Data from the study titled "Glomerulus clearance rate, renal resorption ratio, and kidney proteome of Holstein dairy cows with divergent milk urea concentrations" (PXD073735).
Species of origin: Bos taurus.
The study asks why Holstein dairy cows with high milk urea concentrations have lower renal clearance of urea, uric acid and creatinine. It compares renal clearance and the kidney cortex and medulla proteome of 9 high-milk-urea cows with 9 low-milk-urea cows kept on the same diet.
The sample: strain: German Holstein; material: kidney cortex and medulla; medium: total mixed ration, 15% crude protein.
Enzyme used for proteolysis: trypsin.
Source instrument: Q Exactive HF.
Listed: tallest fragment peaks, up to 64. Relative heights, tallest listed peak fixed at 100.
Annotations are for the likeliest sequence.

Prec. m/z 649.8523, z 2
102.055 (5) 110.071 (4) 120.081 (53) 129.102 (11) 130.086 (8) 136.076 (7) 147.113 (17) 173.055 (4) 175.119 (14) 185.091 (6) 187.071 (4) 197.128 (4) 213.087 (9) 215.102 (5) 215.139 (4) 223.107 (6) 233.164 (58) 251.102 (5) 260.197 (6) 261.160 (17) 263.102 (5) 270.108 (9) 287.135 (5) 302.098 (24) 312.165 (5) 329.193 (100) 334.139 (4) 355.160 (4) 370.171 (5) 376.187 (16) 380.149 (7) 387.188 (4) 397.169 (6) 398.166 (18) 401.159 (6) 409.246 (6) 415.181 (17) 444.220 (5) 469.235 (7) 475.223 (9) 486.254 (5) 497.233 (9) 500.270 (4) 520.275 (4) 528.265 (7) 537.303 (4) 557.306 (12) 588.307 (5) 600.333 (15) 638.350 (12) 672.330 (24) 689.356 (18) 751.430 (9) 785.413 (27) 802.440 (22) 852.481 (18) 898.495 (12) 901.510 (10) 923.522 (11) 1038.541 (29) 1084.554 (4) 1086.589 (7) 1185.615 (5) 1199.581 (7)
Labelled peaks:
mz,ion
147.113,y1
409.246,y3
537.303,y4
638.350,y5
751.430,y6
852.481,y7
923.522,y8
1038.541,y9
1185.615,y10
261.160,b2
376.187,b3
129.102,y1-H2O
130.086,y1-NH3
520.275,y4-NH3
233.164,a2
334.139,int(FDA)
120.081,immonium F
136.076,immonium Y
Possible identities:
1. LFDATLTQYVK (confidence 99%)
Mods: none | Precursor mass error: -1.4 ppm | Explained intensity: 37% | Bonds covered: 9 of 10 | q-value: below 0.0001